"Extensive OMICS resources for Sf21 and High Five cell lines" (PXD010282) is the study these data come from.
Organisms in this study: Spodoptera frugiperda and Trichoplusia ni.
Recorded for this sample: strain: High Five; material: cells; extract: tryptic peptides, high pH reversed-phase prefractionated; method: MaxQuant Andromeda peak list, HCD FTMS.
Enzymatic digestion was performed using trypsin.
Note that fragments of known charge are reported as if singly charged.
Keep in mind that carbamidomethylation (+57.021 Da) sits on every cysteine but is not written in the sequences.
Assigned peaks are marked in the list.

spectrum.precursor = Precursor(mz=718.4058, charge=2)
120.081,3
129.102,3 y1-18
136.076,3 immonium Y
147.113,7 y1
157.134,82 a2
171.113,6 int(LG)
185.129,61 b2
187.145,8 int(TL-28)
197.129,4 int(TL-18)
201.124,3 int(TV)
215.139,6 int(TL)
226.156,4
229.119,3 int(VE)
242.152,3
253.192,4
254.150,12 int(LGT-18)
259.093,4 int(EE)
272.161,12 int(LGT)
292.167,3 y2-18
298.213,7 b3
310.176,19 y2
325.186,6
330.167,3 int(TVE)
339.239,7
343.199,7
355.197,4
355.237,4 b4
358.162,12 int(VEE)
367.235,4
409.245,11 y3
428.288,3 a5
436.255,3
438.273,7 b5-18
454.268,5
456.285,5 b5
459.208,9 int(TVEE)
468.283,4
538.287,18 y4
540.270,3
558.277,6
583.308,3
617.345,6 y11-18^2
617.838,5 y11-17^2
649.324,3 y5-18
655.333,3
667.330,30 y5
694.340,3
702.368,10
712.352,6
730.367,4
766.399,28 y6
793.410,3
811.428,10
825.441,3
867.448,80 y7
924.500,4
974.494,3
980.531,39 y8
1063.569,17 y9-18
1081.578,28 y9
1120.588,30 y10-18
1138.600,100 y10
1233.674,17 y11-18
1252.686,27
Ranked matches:
- AILGTLTVEEVYK, almost certain
Formula: C66H110N14O21 | Theoretical neutral mass: 1434.7970 Da | Precursor mass error: +0.0 ppm | Explained intensity: 83% | Backbone bonds with an ion: 11 of 12 | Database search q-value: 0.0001 | Residues whose order the peaks leave open: A1-I2